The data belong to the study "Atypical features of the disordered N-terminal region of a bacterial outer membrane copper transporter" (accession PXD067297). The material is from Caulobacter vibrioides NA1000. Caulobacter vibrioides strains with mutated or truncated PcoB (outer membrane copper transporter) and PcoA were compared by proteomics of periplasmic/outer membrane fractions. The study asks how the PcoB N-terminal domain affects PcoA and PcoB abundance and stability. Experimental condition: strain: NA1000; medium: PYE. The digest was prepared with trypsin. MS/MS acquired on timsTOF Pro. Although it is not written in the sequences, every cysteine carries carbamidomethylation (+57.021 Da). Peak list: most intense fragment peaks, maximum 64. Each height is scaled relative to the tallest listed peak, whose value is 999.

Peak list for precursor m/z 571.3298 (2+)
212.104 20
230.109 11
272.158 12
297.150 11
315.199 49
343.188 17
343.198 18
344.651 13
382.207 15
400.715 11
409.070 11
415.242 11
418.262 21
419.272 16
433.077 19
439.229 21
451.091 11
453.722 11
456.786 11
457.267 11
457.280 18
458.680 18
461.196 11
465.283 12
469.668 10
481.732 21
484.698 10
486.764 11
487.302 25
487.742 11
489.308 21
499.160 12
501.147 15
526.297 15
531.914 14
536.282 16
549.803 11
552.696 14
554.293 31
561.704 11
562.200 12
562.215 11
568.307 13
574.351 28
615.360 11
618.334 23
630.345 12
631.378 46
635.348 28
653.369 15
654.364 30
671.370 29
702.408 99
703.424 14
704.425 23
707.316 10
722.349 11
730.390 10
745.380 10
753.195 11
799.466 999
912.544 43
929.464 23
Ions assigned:
m/z 418.262: y4+
m/z 574.351: y6+ +GV
m/z 631.378: y7+ +G
m/z 702.408: y8+ +A
m/z 799.466: y9+ +P
m/z 912.544: y10+ +L
m/z 456.786: y10++
m/z 230.109: b3+ +ASA
m/z 343.198: b4+ +L
m/z 568.307: b7+ +PAG
m/z 212.104: b3-H2O+
m/z 315.199: a4+
m/z 272.158: int SAL
m/z 382.207: int PAGGV
Peptide call: ASALPAGGVATVK
Conf.: 0.99
Modifications: none
Chemical formula: C50H88N14O16
Theoretical neutral mass: 1140.6503 Da
Matched intensity: 65%
Backbone bonds with an ion: 6 of 12
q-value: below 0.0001
Protein's organism: Caulobacter vibrioides
Cleavage: one end was not made by the enzyme